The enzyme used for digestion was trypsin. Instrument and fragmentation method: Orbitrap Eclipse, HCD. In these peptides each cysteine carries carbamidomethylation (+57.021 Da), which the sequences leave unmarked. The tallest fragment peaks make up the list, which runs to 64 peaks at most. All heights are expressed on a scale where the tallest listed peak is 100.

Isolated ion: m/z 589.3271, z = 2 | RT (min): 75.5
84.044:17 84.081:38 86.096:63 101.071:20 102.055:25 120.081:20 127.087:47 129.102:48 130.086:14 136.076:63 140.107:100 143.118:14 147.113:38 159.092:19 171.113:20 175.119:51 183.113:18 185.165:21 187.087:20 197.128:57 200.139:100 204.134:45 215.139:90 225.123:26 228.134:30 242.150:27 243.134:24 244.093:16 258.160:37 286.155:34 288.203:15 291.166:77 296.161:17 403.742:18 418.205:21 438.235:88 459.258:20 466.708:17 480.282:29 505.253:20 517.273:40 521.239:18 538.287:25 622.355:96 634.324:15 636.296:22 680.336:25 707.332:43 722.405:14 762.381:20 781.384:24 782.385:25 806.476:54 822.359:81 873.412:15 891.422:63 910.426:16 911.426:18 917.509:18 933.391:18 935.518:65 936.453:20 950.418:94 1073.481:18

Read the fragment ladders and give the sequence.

From precursor m/z 589.3271 and charge 2+, the neutral mass comes to 1176.640 Da.

y ions read from the C-terminal end; the starting point is water plus a proton (19.018):
y1 147.113: +128.095 = K
y2 204.134: +57.021 = G
y3 291.166: +87.032 = S
y4 438.235: +147.069 = F
y(n) 622.355: +184.120 = tentatively A + L/I, order unknown
y(n) 806.476: +184.121 = tentatively A + L/I, order unknown
y(n) 935.518: +129.042 = E
Intact peptide (MH+) less the final y ion: 242.13 = tentatively E + L/I, or K + N, order unknown

That gives {242.13}E{184.121}{184.120}FSGK; these steps do not settle the rest.

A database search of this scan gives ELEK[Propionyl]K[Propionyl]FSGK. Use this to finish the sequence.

242.13 = EL (calculated 242.127)
184.121 = K[Propionyl] (calculated 184.121)
184.120 = K[Propionyl] (calculated 184.121)
Peptide mass: 1176.639 Da (calculated).

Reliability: 90%
Fragment annotation: [(84.044, "imm. E-H2O"), (84.081, "imm. K-NH3"), (86.096, "imm. L/I"), (102.055, "a1"), (120.081, "imm. F"), (129.102, "y1-H2O"), (130.086, "y1-NH3"), (147.113, "y1"), (204.134, "y2"), (215.139, "a2"), (225.123, "b2-H2O"), (243.134, "b2"), (291.166, "y3"), (403.742, "y6^2"), (438.235, "y4"), (459.258, "y7-H2O^2"), (538.287, "b4-H2O"), (622.355, "y5"), (722.405, "b5-H2O"), (806.476, "y6"), (917.509, "y7-H2O"), (935.518, "y7")]